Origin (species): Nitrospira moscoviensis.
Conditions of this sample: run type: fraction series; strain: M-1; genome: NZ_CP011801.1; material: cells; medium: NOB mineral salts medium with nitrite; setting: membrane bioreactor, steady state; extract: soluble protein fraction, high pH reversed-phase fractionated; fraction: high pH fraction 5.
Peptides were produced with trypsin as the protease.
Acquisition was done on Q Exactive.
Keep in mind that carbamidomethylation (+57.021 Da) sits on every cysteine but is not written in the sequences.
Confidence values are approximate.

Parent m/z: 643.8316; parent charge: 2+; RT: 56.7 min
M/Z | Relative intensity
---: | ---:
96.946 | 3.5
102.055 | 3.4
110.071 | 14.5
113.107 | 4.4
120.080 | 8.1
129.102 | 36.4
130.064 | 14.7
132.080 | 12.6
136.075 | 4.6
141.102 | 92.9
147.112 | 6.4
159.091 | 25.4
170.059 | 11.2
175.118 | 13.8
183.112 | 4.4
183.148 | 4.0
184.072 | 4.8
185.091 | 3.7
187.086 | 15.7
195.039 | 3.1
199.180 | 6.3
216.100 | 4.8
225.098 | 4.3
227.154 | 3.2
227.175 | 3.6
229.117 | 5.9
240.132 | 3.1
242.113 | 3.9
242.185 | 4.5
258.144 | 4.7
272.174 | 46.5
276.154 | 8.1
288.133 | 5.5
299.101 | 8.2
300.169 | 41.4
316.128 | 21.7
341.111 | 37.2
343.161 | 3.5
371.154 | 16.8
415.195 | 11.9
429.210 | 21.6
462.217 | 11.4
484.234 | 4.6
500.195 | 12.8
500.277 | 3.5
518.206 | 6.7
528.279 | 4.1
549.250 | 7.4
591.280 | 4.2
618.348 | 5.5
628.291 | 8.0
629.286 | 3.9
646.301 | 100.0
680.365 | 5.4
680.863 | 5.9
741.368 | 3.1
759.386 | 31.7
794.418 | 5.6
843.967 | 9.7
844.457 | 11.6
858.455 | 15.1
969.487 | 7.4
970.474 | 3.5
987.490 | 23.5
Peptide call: IWEVLPSGEEK (0.99)
Modified residues: none
Formula: C59H91N13O19
Theoretical neutral mass: 1285.6554 Da
Mass error: -5.3 ppm
Explained intensity: 58%
Bonds covered: 8 of 10
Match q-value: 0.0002
Protein match: Uncharacterized protein (NITMOv2_3628, A0A0K2GGD6)
Protein positions: 204-214
Species: Nitrospira moscoviensis
Observed mass: 1285.649 Da
Stretches of unproven order: I1-W2, G8-E9
Fragment annotation:
646.301: y6+
272.174: a2+
300.169: b2+
129.102: y1-H2O+
759.386: y7+
159.091: immonium W
987.490: y9+
316.128: WE internal
429.210: b3+
371.154: PSGE internal
858.455: y8+
500.195: PSGEE internal
415.195: WEV internal
462.217: y4+
276.154: y2+
628.291: y6-H2O+
969.487: y9-H2O+
549.250: y5+
147.112: y1+
229.117: EV internal
288.133: WE-CO internal
258.144: y2-H2O+
528.279: b4+
242.113: PSG internal
185.091: PS internal
970.474: y9-NH3+
102.055: immonium E
741.368: y7-H2O+